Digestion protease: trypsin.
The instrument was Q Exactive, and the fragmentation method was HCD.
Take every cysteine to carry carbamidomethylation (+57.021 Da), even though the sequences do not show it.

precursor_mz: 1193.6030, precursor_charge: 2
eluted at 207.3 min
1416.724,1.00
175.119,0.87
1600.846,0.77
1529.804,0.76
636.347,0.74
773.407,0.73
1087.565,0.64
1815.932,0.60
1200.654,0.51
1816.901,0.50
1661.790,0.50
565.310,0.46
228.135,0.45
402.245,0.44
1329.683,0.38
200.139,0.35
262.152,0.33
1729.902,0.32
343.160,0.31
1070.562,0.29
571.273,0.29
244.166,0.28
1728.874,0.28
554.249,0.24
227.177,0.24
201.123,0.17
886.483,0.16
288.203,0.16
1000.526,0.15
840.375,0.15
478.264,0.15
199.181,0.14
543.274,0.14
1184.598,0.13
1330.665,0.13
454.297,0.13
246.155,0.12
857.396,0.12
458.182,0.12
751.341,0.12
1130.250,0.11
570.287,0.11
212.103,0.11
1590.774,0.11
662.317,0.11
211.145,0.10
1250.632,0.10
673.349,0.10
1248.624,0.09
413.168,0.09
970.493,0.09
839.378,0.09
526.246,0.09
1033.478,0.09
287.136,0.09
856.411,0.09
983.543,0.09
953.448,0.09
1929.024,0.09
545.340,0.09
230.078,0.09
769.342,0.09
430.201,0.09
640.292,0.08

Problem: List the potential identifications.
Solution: NLDN[Deamidated]LSQALSELSNLHAYNLR
ID confidence: confident, 98%
Runners-up: none

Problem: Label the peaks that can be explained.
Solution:
| m/z | ion |
|---|---|
| 175.119 | y(1) +R |
| 288.203 | y(2) +L |
| 402.245 | y(3) +N |
| 565.310 | y(4) +Y |
| 636.347 | y(5) +A |
| 773.407 | y(6) +H |
| 886.483 | y(7) +L |
| 1000.526 | y(8) +N |
| 1087.565 | y(9) +S |
| 1200.654 | y(10) +L |
| 1329.683 | y(11) +E |
| 1416.724 | y(12) +S |
| 1529.804 | y(13) +L |
| 1600.846 | y(14) +A |
| 1815.932 | y(16) +SQ |
| 1929.024 | y(17) +L |
| 228.135 | b(2) +NL |
| 343.160 | b(3) +D |
| 458.182 | b(4) +N[Deamidated] |
| 571.273 | b(5) +L |
| 857.396 | b(8) +SQA |
| 970.493 | b(9) +L |
| 554.249 | b(5)-NH3 |
| 640.292 | b(6)-H2O |
| 769.342 | b(7)-NH3 |
| 839.378 | b(8)-H2O |
| 840.375 | b(8)-NH3 |
| 953.448 | b(9)-NH3 |
| 200.139 | a(2) |
| 543.274 | a(5) |
| 1184.598 | precursor-H2O 2+ |
| 201.123 | int. LS |
| 287.136 | int. SQA |